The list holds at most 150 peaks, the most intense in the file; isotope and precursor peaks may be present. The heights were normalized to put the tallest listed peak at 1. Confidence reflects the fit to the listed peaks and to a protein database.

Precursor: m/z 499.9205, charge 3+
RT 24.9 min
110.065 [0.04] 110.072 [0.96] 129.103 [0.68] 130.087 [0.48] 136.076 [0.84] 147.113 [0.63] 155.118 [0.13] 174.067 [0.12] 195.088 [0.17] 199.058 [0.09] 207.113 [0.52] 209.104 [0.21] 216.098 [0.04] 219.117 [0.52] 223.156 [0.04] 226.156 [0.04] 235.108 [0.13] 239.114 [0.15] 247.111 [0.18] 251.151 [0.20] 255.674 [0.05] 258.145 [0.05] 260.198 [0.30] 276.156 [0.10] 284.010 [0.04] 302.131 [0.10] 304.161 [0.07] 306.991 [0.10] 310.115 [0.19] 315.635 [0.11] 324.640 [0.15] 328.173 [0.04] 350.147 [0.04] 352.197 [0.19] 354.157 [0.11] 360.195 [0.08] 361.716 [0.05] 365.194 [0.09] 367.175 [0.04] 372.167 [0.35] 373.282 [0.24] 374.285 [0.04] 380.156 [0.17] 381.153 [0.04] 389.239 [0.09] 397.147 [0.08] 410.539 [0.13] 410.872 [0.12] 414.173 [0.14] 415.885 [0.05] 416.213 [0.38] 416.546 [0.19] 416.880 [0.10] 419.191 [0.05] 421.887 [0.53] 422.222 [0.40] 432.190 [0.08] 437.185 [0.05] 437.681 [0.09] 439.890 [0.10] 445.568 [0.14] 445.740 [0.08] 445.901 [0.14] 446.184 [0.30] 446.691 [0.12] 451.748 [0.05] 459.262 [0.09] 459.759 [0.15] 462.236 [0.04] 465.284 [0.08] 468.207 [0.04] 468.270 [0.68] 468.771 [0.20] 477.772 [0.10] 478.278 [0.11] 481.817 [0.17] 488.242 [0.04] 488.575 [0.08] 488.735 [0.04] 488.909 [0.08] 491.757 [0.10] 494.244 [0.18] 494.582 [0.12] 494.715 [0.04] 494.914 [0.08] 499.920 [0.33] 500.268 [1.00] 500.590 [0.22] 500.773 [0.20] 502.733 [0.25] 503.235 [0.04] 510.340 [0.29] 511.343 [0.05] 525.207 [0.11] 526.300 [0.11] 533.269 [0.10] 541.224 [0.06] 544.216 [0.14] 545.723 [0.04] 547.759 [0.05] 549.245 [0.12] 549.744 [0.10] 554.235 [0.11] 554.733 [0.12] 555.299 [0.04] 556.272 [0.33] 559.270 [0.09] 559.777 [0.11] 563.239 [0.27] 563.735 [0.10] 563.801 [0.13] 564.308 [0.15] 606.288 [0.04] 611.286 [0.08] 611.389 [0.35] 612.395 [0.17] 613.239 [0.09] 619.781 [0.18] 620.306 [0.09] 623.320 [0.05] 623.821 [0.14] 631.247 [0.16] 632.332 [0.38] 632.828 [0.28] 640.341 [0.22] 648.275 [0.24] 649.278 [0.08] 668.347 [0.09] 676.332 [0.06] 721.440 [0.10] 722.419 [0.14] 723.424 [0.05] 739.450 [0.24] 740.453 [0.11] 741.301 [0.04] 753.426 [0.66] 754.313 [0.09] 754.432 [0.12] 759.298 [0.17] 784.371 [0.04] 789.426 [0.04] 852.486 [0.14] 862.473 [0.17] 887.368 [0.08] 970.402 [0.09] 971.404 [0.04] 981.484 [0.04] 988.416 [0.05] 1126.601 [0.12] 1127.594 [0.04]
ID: YAHGDSQQTHLLK 99%
Chemical formula: C65H100N20O21 | Theoretical neutral mass: 1496.7372 Da | Cleavages seen: 11 of 12 | Observed mass: 1496.740 Da | Stretches of unproven order: G4-D5
Ions assigned:
- 110.072: immonium H
- 129.103: y1-H2O
- 130.087: y1-NH3
- 136.076: immonium Y
- 147.113: y1
- 195.088: internal HG
- 207.113: a2
- 209.104: internal AH
- 216.098: internal SQ
- 223.156: internal HL-CO
- 235.108: b2
- 239.114: internal TH
- 251.151: internal HL
- 255.674: y4^2
- 260.198: y2
- 310.115: internal HGD
- 352.197: internal THL
- 354.157: b3-H2O
- 361.716: y6-NH3^2
- 367.175: internal QTH
- 372.167: b3
- 373.282: y3
- 374.285: y3+i
- 380.156: b7^2
- 381.153: internal AHGD
- 397.147: internal HGDS
- 421.887: y11^3
- 422.222: y11^3+i
- 445.568: y12^3
- 445.901: y12^3+i
- 465.284: internal THLL
- 477.772: y8^2
- 478.278: y8^2+i
- 494.244: precursor-NH3^3
- 494.582: precursor-NH3^3+i
- 494.715: b9^2
- 494.914: precursor-NH3^3+2i
- 499.920: precursor^3
- 510.340: y4
- 511.343: y4+i
- 544.216: b5
- 554.235: b10-H2O^2
- 554.733: b10-NH3^2
- 563.239: b10^2
- 563.735: b10^2+i
- 563.801: y10^2
- 611.389: y5
- 612.395: y5+i
- 613.239: b6-H2O
- 619.781: b11^2
- 623.320: y11-H2O^2
- 623.821: y11-NH3^2
- 631.247: b6
- 632.332: y11^2
- 632.828: y11^2+i
- 676.332: b12^2
- 721.440: y6-H2O
- 722.419: y6-NH3
- 723.424: y6-NH3+i
- 739.450: y6
- 740.453: y6+i
- 741.301: b7-H2O
- 759.298: b7
- 887.368: b8
- 970.402: b9-H2O
- 971.404: b9-H2O+i
- 988.416: b9
- 1126.601: y10

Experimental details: Material from Homo sapiens was analysed. Fragment ions were generated by HCD.